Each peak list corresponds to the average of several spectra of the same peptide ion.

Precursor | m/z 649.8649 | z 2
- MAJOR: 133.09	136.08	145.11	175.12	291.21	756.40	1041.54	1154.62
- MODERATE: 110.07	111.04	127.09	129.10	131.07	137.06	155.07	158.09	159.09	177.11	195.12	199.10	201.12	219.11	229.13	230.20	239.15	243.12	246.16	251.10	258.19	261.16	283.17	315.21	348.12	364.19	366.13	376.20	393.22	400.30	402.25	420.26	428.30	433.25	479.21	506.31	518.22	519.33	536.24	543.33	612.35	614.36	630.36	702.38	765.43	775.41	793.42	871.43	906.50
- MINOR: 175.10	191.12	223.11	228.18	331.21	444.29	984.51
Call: [iTRAQ4plex]-LGIDSYIFAR
Match probability: 99%
Mods: an iTRAQ 4-plex tag on the N-terminus
Molecular formula: C58[13C]3H95N14[15N]O16
Monoisotopic mass: 1297.7152 Da
Intensity explained: 59%
Protein: Glutathione reductase (GR, O15770)
Position in protein: 244-253
Organism: Plasmodium falciparum
Order not fixed by the main ion series: none
Assignments: 136.08 is imm Y | 145.11 is intact tag | 158.09 is y(1)-NH3 | 175.12 is y(1) | 191.12 is FA-CO internal | 219.11 is FA internal | 223.11 is SY-CO internal | 229.13 is y(2)-NH3 | 230.20 is a(1) | 246.16 is y(2) | 251.10 is SY internal | 258.19 is b(1) | 261.16 is IF internal | 315.21 is b(2) | 348.12 is DSY-H2O internal | 364.19 is SYI internal | 366.13 is DSY internal | 376.20 is y(3)-NH3 | 393.22 is y(3) | 400.30 is a(3) | 428.30 is b(3) | 479.21 is IDSY internal | 506.31 is y(4) | 543.33 is b(4) | 612.35 is b(5)-H2O | 630.36 is b(5) | 756.40 is y(6) | 765.43 is a(6) | 775.41 is b(6)-H2O | 793.42 is b(6) | 871.43 is y(7) | 906.50 is b(7) | 984.51 is y(8) | 1041.54 is y(9)

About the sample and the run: This sample is of Plasmodium falciparum origin. Precursor fragmentation: HCD.